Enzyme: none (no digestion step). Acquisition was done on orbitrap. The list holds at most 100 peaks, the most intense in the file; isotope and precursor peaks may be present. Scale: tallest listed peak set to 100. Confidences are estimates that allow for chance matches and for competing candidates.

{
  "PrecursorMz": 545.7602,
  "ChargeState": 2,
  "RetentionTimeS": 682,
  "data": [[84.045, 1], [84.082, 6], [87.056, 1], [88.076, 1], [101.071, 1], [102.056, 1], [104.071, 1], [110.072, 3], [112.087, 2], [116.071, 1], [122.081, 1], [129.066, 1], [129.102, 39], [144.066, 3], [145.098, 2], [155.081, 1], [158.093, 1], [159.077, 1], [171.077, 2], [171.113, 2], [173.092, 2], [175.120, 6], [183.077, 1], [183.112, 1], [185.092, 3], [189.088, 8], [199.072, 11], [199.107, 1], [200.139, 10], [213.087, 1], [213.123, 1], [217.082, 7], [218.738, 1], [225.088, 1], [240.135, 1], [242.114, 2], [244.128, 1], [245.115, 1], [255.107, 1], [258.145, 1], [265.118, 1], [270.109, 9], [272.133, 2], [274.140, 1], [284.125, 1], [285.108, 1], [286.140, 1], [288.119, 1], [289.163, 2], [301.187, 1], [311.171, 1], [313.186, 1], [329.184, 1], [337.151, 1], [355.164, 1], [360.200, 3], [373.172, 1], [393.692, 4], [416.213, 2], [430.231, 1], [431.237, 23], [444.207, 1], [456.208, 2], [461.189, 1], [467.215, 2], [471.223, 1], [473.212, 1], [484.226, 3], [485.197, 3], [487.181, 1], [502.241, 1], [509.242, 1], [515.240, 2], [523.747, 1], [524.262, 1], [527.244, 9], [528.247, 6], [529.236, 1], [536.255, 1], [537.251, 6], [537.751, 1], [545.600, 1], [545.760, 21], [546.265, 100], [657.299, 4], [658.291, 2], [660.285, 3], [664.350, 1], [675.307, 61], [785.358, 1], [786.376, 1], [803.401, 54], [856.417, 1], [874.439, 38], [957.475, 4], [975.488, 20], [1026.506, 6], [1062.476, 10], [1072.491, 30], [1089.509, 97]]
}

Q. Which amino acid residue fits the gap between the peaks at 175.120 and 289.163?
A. That is a gap of 114.043, so it matches asparagine (N) (residue mass 114.043).

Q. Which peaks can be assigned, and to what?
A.
mz,ion
84.045,imm. E-18
84.082,imm. K-17
87.056,imm. N
102.056,imm. E
112.087,imm. R-17
145.098,internal-TA-28
155.081,internal-TA-18
158.093,y1-17
173.092,internal-TA
175.120,y1
189.088,a2
199.072,b2-18
200.139,internal-AK
217.082,b2
240.135,internal-KE-18
258.145,internal-KE
270.109,b3-18
272.133,y2-17
288.119,b3
289.163,y2
301.187,internal-TAK
311.171,internal-AKE-18
329.184,internal-AKE
355.164,internal-KED-18
360.200,y3
373.172,internal-KED
393.692,y7-17^2
416.213,b4
430.231,internal-TAKE
431.237,y4
444.207,internal-AKED
527.244,b5-18
528.247,b5-18 M+1
529.236,y5-17
537.251,parent-17^2
537.751,parent-17^2 M+1
545.760,parent^2
657.299,y6-18
660.285,b6
675.307,y6
786.376,y7-17
803.401,y7
874.439,y8
957.475,y9-18
975.488,y9

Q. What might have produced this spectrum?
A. DTAKEDAANR (high)

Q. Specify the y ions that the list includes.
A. y1, y2, y3, y4, y6, y7, y8 and y9.

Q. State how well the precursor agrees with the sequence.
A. By calculation the m/z is 545.7598, which means an error of +0.7 ppm.

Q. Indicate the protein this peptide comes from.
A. Gelsolin (GSN, P06396), residues 286 to 295 (shared; other genes: 1).

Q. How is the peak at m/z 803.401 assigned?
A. The peak at m/z 803.401 is y7: the last 7 residues (KEDAANR), charge 1+.